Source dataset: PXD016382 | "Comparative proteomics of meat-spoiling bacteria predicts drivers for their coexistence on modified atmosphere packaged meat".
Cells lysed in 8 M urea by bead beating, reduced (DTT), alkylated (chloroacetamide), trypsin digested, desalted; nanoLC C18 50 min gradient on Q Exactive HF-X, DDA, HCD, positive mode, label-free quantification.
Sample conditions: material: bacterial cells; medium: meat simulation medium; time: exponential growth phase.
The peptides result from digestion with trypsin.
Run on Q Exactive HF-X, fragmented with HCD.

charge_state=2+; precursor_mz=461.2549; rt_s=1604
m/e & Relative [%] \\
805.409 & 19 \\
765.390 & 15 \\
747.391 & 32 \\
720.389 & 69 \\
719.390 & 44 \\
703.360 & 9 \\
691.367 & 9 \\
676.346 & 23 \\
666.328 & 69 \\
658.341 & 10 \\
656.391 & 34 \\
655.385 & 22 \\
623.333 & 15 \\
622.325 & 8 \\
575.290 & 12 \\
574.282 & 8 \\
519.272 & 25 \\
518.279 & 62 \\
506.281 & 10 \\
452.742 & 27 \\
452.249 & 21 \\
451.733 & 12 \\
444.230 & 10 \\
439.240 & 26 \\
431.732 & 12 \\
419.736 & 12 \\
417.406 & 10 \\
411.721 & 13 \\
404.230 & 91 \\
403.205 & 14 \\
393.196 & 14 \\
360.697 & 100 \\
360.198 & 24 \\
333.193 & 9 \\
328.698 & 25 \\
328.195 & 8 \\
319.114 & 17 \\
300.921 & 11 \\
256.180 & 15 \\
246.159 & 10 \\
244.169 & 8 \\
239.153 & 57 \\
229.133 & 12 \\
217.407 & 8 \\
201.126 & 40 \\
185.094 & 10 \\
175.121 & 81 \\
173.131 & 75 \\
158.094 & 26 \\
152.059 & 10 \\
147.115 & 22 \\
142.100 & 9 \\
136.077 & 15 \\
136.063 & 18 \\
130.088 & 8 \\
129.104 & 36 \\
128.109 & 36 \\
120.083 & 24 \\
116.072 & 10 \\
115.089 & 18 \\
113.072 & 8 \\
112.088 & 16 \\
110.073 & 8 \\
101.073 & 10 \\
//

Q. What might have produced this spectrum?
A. {"VRFDGTAR": 0.99}

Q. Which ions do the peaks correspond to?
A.
* 404.230 = y4
* 175.121 = y1
* 666.328 = y6
* 518.279 = b4
* 239.153 = b2-NH3
* 719.390 = a7
* 747.391 = b7
* 452.742 = prec-NH3^2+
* 158.094 = y1-NH3
* 120.083 = immonium F
* 676.346 = b6
* 452.249 = prec-H2O^2+
* 805.409 = y7-NH3
* 112.088 = immonium R-NH3
* 256.180 = b2
* 403.205 = y7-NH3^2+
* 411.721 = y7^2+
* 229.133 = y2-NH3
* 658.341 = b6-H2O
* 246.159 = y2

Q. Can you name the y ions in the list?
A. y1, y2, y4, y6 and y7.

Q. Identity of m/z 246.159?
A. m/z 246.159, ion y2, the last 2 residues (AR), charge 1+.

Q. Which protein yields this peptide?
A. Class I SAM-dependent RNA methyltransferase (KII88_07510, A0AB35G0R3, Leuconostoc gelidum), residues 37 to 44; it is shared, with other genes numbering 1.

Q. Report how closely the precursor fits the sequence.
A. Calculated m/z: 461.2487; error: +13.5 ppm.